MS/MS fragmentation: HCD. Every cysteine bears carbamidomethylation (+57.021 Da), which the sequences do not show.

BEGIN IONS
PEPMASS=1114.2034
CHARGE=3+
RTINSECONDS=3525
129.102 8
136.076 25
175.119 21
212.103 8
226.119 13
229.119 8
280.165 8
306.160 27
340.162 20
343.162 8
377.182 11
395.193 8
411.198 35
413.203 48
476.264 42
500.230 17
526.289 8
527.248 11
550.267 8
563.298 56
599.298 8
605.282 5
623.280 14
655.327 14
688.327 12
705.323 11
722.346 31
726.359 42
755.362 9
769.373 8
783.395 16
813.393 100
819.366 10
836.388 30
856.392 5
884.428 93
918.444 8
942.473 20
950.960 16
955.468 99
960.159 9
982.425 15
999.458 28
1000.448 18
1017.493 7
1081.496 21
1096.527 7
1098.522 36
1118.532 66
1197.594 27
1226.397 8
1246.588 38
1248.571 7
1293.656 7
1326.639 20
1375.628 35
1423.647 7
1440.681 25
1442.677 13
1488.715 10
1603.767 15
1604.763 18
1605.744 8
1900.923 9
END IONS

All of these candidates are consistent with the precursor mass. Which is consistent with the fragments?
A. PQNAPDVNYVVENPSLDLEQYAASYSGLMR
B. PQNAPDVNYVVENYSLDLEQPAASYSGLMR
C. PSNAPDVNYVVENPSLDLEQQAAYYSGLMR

Result: A, PQNAPDVNYVVENPSLDLEQYAASYSGLMR. For the b and y ions, the match counts are 26 for A, 23 for B and 5 for C.

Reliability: secure, 99%
Ions assigned: Imm-Y 136.076, y1 175.119, int(NP) 212.103, b2 226.119, int(VE) 229.119, y2 306.160, b3 340.162, int(VEN) 343.162, int(VNY) 377.182, b4 411.198, int(PSLD) 413.203, y4 476.264, int(PSLDL) 526.289, y5 563.298, b6 623.280, int(PSLDLE) 655.327, y12^2 688.327, b7-NH3 705.323, b7 722.346, y6 726.359, y7 813.393, b8-NH3 819.366, b8 836.388, y8 884.428, y17^2 950.960, y9 955.468, b9-NH3 982.425, b9 999.458, b10-NH3 1081.496, b10 1098.522, y10 1118.532, b11 1197.594, y11 1246.588, b12 1326.639, y12 1375.628, b13-NH3 1423.647, b13 1440.681, y13 1488.715, y17 1900.923